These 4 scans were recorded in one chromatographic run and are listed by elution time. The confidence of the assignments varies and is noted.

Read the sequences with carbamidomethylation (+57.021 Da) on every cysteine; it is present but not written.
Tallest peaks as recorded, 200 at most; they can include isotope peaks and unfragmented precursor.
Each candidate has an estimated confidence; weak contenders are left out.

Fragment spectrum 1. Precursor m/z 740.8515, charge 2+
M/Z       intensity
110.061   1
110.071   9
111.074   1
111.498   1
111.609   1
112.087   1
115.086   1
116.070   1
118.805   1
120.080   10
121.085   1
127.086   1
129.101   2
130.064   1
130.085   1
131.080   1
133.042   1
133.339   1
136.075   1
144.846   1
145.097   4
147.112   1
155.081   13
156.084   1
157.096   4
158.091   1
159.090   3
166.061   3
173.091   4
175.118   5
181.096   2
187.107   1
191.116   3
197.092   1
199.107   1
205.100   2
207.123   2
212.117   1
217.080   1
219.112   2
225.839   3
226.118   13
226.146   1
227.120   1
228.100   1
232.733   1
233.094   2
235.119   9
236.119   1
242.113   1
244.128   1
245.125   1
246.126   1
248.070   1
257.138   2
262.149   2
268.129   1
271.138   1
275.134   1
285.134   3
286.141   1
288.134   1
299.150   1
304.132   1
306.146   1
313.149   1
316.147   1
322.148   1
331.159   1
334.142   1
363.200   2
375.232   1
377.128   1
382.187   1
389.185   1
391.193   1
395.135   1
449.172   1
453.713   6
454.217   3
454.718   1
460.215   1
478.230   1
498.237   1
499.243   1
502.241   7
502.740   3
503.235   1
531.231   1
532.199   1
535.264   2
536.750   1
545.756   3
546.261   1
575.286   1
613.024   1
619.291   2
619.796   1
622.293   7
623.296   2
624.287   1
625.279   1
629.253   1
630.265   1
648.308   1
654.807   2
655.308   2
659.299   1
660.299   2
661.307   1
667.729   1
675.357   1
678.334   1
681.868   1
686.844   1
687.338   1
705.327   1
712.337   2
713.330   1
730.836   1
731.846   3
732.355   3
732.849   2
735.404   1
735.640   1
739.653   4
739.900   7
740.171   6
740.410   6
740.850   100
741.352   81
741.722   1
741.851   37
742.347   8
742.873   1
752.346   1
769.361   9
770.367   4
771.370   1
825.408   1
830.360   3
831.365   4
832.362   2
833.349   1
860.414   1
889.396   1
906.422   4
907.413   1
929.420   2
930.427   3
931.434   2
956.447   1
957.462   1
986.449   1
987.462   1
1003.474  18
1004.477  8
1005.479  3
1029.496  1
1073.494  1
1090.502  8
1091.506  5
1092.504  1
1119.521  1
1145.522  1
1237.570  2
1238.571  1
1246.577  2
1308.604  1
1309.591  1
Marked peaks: y1 at 175.12; y2 at 262.15; y3 at 375.23; y4 at 535.26; y5 at 622.29; y6 at 769.36; y7 at 906.42; y7++ at 453.71; y8 at 1003.47; y8++ at 502.24; y9 at 1090.50; y9++ at 545.76; y10 at 1237.57; y10++ at 619.29; y11 at 1308.60; y11++ at 654.81; y12++ at 705.33; b2 at 173.09; b3 at 244.13; b4 at 391.19; b5 at 478.23; b6 at 575.29; b7 at 712.34; y1-NH3 at 158.09; y2-NH3 at 245.13; y6-NH3 at 752.35; y7-NH3 at 889.40; y8-NH3 at 986.45; y9-H2O++ at 536.75; b2-H2O at 155.08; b3-H2O at 226.12; b5-H2O at 460.22; a2 at 145.10; a4 at 363.20; precursor-H2O++ at 731.85; precursor++ at 740.85; internal AF-CO at 191.12; internal PH-CO at 207.12; internal AF at 219.11; internal PH at 235.12; internal SC at 248.07; internal HF-CO at 257.14; internal HF at 285.13; internal AFS-H2O at 288.13; internal AFS at 306.15; internal SPH at 322.15; internal FSC-H2O at 377.13; internal PHF at 382.19; internal FSC at 395.14; imm(H) at 110.07; imm(R-NH3) at 112.09; imm(F) at 120.08; imm(C(cam)) at 133.04; imm(H) isotope at 111.07; imm(F) isotope at 121.09; b2-H2O isotope at 156.08; b3-H2O isotope at 227.12; internal HF isotope at 286.14; y7++ isotope at 454.22; y7++ 2nd isotope at 454.72; y8++ isotope at 502.74; y9++ isotope at 546.26; y10++ isotope at 619.80; y5 isotope at 623.30; y11++ isotope at 655.31; precursor++ isotope at 741.35; precursor++ 2nd isotope at 741.85; precursor++ 3rd isotope at 742.35; y6 isotope at 770.37; y6 2nd isotope at 771.37; y8 isotope at 1004.48; y8 2nd isotope at 1005.48; y9 isotope at 1091.51; y9 2nd isotope at 1092.50; y10 isotope at 1238.57
ID: ATAFSPHFSCISR [very high, 99%]
Error: -3.0 ppm | Share of listed intensity explained: 78% | Bonds covered: 12 of 12 | Order taken from the database: none

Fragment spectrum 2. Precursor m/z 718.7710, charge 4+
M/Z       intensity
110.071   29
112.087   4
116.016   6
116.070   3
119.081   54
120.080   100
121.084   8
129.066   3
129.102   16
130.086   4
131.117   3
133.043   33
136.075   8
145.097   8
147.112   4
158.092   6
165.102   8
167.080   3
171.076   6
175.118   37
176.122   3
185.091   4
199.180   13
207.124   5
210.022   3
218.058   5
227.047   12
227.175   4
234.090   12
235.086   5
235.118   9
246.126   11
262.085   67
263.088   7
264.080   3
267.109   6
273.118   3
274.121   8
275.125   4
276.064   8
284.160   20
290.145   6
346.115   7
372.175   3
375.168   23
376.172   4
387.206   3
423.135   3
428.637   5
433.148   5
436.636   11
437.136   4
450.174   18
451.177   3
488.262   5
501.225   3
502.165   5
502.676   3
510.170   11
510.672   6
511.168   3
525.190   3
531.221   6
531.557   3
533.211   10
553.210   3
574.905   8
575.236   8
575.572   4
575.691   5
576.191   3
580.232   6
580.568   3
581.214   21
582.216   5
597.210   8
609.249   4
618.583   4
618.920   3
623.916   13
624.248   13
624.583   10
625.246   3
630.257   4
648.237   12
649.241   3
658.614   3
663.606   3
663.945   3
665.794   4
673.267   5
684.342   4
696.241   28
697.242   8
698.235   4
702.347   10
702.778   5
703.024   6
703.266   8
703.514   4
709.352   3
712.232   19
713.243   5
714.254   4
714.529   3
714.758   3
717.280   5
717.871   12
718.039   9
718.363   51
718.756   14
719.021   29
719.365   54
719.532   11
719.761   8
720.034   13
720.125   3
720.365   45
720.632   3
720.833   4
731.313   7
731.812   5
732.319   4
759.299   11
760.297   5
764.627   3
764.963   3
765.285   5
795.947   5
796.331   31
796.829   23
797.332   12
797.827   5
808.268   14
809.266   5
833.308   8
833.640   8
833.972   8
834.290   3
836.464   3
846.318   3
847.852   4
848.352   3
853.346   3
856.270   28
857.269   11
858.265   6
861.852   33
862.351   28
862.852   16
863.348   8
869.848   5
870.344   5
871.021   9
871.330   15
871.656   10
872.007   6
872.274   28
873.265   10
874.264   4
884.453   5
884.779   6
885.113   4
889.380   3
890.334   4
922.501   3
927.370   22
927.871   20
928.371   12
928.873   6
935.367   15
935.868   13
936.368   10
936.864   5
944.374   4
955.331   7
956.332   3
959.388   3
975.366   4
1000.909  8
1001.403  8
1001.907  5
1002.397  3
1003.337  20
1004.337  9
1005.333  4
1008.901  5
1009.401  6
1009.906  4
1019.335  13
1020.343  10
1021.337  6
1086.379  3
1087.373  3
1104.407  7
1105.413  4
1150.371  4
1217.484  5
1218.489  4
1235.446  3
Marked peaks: y1 at 175.12; y2 at 290.15; y3 at 450.17; y4 at 581.21; y5 at 696.24; y6 at 856.27; y6++ at 428.64; y7 at 1003.34; y8 at 1150.37; y8++ at 575.69; y19+++ at 833.31; b2 at 262.09; b3 at 375.17; b13++ at 796.33; b13+++ at 531.22; b14++ at 861.85; b14+++ at 574.91; b15++ at 935.37; b15+++ at 623.92; b16++ at 1008.90; b18+++ at 764.63; y1-NH3 at 158.09; y2-NH3 at 273.12; y3-NH3 at 433.15; y8-CH4SO at 1086.38; b14-NH3++ at 853.35; a2 at 234.09; internal II-CO at 199.18; internal PH-CO at 207.12; internal CG at 218.06; internal II at 227.18; internal PH at 235.12; internal CI-CO at 246.13; internal HE at 267.11; internal CI at 274.12; internal HH at 275.13; internal CD at 276.06; internal CGQ at 346.12; internal PHH at 372.18; internal CII at 387.21; internal FCD at 423.14; internal HEEE at 525.19; internal HHEE at 533.21; internal PHHEE at 630.26; internal PHHEEE at 759.30; imm(H) at 110.07; imm(R-NH3) at 112.09; imm(F) at 120.08; imm(C(cam)) at 133.04; imm(F) isotope at 121.08; y1 isotope at 176.12; b2 isotope at 263.09; b3 isotope at 376.17; y3 isotope at 451.18; b13+++ isotope at 531.56; b14+++ isotope at 575.24; b14+++ 2nd isotope at 575.57; y8++ isotope at 576.19; y4 isotope at 582.22; b15+++ isotope at 624.25; b15+++ 2nd isotope at 624.58; y5 isotope at 697.24; internal PHHEEE isotope at 760.30; b18+++ isotope at 764.96; b13++ isotope at 796.83; b13++ 2nd isotope at 797.33; b13++ 3rd isotope at 797.83; y19+++ isotope at 833.64; y19+++ 2nd isotope at 833.97; y6 isotope at 857.27; y6 2nd isotope at 858.27; b14++ isotope at 862.35; b14++ 2nd isotope at 862.85; b14++ 3rd isotope at 863.35; b15++ isotope at 935.87; b15++ 2nd isotope at 936.37; b15++ 3rd isotope at 936.86; y7 isotope at 1004.34; y7 2nd isotope at 1005.33; b16++ isotope at 1009.40; b16++ 2nd isotope at 1009.91
ID: TCIICGQPHHEEEMM[Oxidation]FCDMCDR [moderate, 80%]; or TCIICGQPHHEEEMMFCDM[Oxidation]CDR [very low, 15%]

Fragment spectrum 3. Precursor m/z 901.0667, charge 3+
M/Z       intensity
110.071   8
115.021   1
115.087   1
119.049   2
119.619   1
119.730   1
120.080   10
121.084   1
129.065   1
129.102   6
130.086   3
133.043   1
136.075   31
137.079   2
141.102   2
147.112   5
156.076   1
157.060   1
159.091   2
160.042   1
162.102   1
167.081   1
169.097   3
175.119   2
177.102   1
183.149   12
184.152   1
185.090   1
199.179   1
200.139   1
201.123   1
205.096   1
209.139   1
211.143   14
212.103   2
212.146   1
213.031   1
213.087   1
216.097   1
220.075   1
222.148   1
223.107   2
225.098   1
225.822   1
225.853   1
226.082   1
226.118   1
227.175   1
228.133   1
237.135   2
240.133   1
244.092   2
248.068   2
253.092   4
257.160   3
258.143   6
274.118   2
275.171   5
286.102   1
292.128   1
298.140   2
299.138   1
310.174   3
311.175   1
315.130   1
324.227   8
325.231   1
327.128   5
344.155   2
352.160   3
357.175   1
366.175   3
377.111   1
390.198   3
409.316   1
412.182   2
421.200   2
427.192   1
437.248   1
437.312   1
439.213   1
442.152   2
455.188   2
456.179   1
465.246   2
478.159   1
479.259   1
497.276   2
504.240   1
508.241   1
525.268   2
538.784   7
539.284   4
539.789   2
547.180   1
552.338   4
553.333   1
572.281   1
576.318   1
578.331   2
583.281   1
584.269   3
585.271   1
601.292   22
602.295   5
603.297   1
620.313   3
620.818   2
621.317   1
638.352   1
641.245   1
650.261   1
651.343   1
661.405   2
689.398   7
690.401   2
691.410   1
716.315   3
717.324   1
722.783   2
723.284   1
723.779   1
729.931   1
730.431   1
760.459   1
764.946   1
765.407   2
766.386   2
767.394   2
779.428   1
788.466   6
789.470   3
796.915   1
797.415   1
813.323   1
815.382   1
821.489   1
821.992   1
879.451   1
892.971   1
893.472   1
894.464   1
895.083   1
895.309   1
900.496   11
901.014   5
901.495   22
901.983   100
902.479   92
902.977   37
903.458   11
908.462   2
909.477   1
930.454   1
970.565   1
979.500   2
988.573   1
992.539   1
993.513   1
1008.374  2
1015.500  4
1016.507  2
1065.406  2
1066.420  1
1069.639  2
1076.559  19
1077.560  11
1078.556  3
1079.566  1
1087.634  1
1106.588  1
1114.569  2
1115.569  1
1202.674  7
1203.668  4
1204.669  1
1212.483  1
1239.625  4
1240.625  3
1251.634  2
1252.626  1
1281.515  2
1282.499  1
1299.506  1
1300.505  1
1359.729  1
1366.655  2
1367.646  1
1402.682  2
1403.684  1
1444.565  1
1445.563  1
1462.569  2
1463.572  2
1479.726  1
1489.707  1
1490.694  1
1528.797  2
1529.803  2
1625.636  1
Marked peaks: y1 at 147.11; y2 at 310.17; y3 at 439.21; y6 at 779.43; y7 at 908.46; y8 at 979.50; y9 at 1076.56; y9++ at 538.78; y10 at 1239.63; y10++ at 620.31; y11 at 1402.68; y12 at 1489.71; b2 at 248.07; b3 at 377.11; b4 at 478.16; b8 at 895.31; b9 at 1008.37; b10 at 1065.41; b11 at 1212.48; b12 at 1299.51; b13 at 1462.57; b14 at 1625.64; y1-H2O at 129.10; y1-NH3 at 130.09; y3-H2O at 421.20; b5-H2O at 547.18; b12-H2O at 1281.52; b12-NH3 at 1282.50; b13-H2O at 1444.57; a2 at 220.08; internal GFS-H2O at 274.12; internal GFS at 292.13; internal PAE at 298.14; internal AEN at 315.13; internal QDL at 357.18; internal PAEN at 412.18; internal GFSY at 455.19; internal PAENLI at 638.35; imm(F) at 120.08; imm(C(cam)) at 133.04; imm(Y) at 136.08; imm(F) isotope at 121.08; imm(Y) isotope at 137.08; y2 isotope at 311.18; y9++ isotope at 539.28; y9++ 2nd isotope at 539.79; y10++ isotope at 620.82; y10++ 2nd isotope at 621.32; y9 isotope at 1077.56; y9 2nd isotope at 1078.56; y9 3rd isotope at 1079.57; y10 isotope at 1240.63; b12 isotope at 1300.51; y11 isotope at 1403.68; b13-H2O isotope at 1445.56; b13 isotope at 1463.57
ID: SCETSSQDLGFSYYPAENLIEYK [very high, 99%]
Error: -4.4 ppm | Share of listed intensity explained: 23% | Bonds covered: 16 of 22 | Order taken from the database: S1-C2, S5-D8, N18-I20

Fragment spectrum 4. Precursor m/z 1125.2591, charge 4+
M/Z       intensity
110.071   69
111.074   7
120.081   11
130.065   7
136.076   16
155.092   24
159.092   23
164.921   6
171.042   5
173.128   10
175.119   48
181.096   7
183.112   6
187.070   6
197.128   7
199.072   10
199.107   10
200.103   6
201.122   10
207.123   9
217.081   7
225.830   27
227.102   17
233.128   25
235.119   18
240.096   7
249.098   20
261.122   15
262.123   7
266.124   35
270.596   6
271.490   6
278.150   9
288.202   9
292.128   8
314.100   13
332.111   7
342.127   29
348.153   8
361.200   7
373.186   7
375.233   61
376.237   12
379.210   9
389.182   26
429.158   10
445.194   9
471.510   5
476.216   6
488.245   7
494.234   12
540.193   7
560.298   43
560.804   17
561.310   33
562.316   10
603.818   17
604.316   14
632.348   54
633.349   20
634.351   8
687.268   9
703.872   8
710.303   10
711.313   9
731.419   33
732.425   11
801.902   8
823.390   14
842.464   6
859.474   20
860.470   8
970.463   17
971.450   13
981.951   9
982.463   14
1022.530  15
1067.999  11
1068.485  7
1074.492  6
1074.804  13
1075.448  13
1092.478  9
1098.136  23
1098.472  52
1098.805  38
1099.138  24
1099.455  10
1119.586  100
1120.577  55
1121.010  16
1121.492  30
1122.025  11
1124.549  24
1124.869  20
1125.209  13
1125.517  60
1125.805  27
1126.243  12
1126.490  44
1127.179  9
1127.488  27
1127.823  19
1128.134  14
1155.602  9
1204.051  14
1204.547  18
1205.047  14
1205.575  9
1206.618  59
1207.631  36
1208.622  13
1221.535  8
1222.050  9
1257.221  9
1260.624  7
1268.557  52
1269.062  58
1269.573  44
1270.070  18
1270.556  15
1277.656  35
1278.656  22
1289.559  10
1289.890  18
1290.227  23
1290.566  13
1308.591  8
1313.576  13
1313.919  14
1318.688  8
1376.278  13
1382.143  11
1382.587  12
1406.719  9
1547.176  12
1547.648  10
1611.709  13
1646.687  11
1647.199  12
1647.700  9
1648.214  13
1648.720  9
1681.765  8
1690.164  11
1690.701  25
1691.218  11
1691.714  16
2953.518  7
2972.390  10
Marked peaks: y1 at 175.12; y2 at 288.20; y3 at 375.23; y4 at 561.31; y5 at 632.35; y6 at 731.42; y7 at 859.47; y8 at 1022.53; y9 at 1119.59; y9++ at 560.30; y10 at 1206.62; y10++ at 603.82; y11 at 1277.66; y17++ at 981.95; b2 at 266.12; b3 at 379.21; b4 at 494.23; b6 at 710.30; b7 at 823.39; b8 at 970.46; b14++ at 801.90; b21++ at 1204.05; b22++ at 1268.56; b27++ at 1547.18; b29++ at 1646.69; b29+++ at 1098.14; b34+++ at 1289.56; y11-NH3 at 1260.62; b2-NH3 at 249.10; b3-H2O at 361.20; b4-H2O at 476.22; b23-NH3++ at 1308.59; precursor-NH3++++ at 1121.01; internal SI-CO at 173.13; internal SI-H2O at 183.11; internal GE at 187.07; internal DT-H2O at 199.07; internal EP-CO at 199.11; internal QA at 200.10; internal SI at 201.12; internal PH-CO at 207.12; internal DT at 217.08; internal EP at 227.10; internal PY-CO at 233.13; internal PH at 235.12; internal PY at 261.12; internal YQ at 292.13; internal PED at 342.13; internal SPY at 348.15; internal PYQ at 389.18; internal PEDS at 429.16; internal LDTD at 445.19; internal PYQV at 488.25; imm(H) at 110.07; imm(F) at 120.08; imm(Y) at 136.08; imm(W) at 159.09; imm(H) isotope at 111.07; internal PY isotope at 262.12; y3 isotope at 376.24; y9++ isotope at 560.80; y4 isotope at 562.32; y10++ isotope at 604.32; y5 isotope at 633.35; y5 2nd isotope at 634.35; b6 isotope at 711.31; y6 isotope at 732.43; y7 isotope at 860.47; b29+++ isotope at 1098.47; b29+++ 2nd isotope at 1098.81; b29+++ 3rd isotope at 1099.14; b21++ isotope at 1204.55; b21++ 2nd isotope at 1205.05; y10 isotope at 1207.63; b22++ isotope at 1269.06; b22++ 2nd isotope at 1269.57; b22++ 3rd isotope at 1270.07; y11 isotope at 1278.66; b34+++ isotope at 1289.89; b34+++ 2nd isotope at 1290.23; b34+++ 3rd isotope at 1290.57; b29++ isotope at 1647.20; b29++ 2nd isotope at 1647.70; b29++ 3rd isotope at 1648.21
ID: HQLDTDLFPHLGLDWSEESGEEPEDSEQASPYQVAWSIR [very high, 99%]
Error: -5.3 ppm | Share of listed intensity explained: 66% | Bonds covered: 21 of 38 | Order taken from the database: H1-Q2, T5-D6, P9-D14, W15-E21, P23-E27

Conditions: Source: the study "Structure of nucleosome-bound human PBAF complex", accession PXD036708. Sample source (organism): Homo sapiens. Experimental condition: strain: Expi293F; material: purified recombinant PBAF complex bound to acetylated nucleosome; treatment: DSS cross-linking with ADP-BeF3. Digestion: trypsin. Instrument: Q Exactive; fragmentation: HCD.